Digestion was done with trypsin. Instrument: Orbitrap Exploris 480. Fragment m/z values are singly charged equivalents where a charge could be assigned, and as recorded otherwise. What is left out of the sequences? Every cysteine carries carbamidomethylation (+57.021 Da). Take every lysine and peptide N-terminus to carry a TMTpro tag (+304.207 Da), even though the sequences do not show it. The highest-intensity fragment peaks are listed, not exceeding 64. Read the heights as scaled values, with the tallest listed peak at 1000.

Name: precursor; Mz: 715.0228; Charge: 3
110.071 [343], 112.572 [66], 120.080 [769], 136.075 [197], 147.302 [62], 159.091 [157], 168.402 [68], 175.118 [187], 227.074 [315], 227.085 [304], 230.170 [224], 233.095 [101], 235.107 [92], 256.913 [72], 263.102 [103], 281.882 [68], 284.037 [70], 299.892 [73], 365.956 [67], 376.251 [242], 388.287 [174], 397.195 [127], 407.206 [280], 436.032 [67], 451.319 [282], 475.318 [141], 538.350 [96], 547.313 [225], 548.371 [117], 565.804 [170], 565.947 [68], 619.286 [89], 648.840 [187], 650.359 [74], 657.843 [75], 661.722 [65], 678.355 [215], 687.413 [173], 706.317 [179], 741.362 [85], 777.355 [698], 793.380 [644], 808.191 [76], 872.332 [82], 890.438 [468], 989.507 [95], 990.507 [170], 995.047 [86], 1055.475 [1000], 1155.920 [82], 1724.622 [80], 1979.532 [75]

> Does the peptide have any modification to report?
Modifications to report: none.

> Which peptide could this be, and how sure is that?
{"AGNMDFDVVIASPDTMR": "99%"}

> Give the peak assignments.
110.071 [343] unassigned, 112.572 [66] unassigned, 120.080 [769] immonium F, 136.075 [197] unassigned, 147.302 [62] unassigned, 159.091 [157] unassigned, 168.402 [68] unassigned, 175.118 [187] y1, 227.074 [315] unassigned, 227.085 [304] unassigned, 230.170 [224] unassigned, 233.095 [101] TM internal, 235.107 [92] DF-28 internal, 256.913 [72] unassigned, 263.102 [103] DF internal, 281.882 [68] unassigned, 284.037 [70] unassigned, 299.892 [73] unassigned, 365.956 [67] unassigned, 376.251 [242] b1, 388.287 [174] unassigned, 397.195 [127] unassigned, 407.206 [280] y3, 436.032 [67] unassigned, 451.319 [282] unassigned, 475.318 [141] unassigned, 538.350 [96] unassigned, 547.313 [225] b3, 548.371 [117] unassigned, 565.804 [170] unassigned, 565.947 [68] unassigned, 619.286 [89] y5, 648.840 [187] unassigned, 650.359 [74] a4, 657.843 [75] unassigned, 661.722 [65] unassigned, 678.355 [215] b4, 687.413 [173] unassigned, 706.317 [179] y6, 741.362 [85] unassigned, 777.355 [698] y7, 793.380 [644] b5, 808.191 [76] unassigned, 872.332 [82] unassigned, 890.438 [468] y8, 989.507 [95] y9, 990.507 [170] unassigned, 995.047 [86] unassigned, 1055.475 [1000] b7, 1155.920 [82] unassigned, 1724.622 [80] unassigned, 1979.532 [75] unassigned

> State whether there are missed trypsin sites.
Count: 0.